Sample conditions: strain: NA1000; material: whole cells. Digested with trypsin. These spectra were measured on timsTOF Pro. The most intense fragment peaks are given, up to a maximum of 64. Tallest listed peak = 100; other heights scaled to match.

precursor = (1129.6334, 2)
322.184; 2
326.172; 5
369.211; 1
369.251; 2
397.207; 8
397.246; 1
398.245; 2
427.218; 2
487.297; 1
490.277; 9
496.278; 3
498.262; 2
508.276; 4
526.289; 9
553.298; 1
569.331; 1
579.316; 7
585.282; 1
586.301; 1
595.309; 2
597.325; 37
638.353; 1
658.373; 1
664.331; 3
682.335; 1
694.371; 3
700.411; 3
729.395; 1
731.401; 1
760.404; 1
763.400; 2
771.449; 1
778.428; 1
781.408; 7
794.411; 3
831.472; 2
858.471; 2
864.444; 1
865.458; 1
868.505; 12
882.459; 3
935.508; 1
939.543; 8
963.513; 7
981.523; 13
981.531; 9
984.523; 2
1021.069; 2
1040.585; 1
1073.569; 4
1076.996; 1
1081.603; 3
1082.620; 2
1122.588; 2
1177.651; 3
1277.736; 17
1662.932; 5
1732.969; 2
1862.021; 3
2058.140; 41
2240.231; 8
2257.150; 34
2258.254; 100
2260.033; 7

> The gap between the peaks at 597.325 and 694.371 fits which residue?
Gap: 97.046 | Match: proline (P) | Residue mass: 97.053

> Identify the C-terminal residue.
R = arginine.

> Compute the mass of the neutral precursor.
2257.252 Da, found by subtracting 1.00728 from the m/z and multiplying the difference by 2.

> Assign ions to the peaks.
y2 = 322.184, y4 = 490.277, y6 = 700.411, y7 = 771.449, y8 = 868.505, y9 = 939.543, y11 = 1081.603, y13 = 1277.736, y17(2+) = 831.472, y18 = 1732.969, y19 = 1862.021, y21 = 2058.140, b4 = 397.246, b5 = 526.289, b6 = 597.325, b7 = 694.371, b9 = 882.459, b10 = 981.523, b12 = 1177.651, y18-NH3(2+) = 858.471, y21-NH3(2+) = 1021.069, b5-H2O = 508.276, b6-H2O = 579.316, b9-H2O = 864.444, b10-H2O = 963.513, a4 = 369.251, a6 = 569.331, precursor = 2258.254, internal PVE = 326.172, internal PVEA = 397.207, internal TPVE = 427.218, internal PVEAPT = 595.309

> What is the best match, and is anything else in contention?
1. VTPVEAPTSVPVAAAPAPLPAFR, probability 0.98

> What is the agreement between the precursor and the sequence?
Theory gives m/z 1129.6308; the error is then +2.3 ppm.

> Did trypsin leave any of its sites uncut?
There are none.

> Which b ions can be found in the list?
b4, b5, b6, b7, b9, b10 and b12.